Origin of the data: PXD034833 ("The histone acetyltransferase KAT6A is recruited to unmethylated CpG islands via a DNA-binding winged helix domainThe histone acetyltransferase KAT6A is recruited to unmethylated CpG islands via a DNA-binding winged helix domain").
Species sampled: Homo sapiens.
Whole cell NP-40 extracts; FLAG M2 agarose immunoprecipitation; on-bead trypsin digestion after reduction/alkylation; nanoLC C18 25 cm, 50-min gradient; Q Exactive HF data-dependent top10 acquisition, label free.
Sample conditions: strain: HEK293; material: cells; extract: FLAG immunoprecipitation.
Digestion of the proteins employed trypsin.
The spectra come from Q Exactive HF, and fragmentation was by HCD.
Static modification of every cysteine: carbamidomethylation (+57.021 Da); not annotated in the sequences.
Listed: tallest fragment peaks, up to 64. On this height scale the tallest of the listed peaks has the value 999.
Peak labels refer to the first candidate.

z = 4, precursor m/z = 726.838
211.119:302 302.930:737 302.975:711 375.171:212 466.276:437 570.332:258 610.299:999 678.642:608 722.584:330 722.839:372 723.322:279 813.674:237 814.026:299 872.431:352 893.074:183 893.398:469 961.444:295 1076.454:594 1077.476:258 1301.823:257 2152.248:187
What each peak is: 466.28: y3 +KYR, 872.43: y7, 610.30: y15+++, 893.07: y23+++, 961.44: b9, 211.12: b2-NH3, 722.58: precursor-NH3++++, 722.84: precursor-NH3++++ isotope
Leading candidate: ARPATDSFDDYPPRRGDDSFGDKYR (confidence 0.60)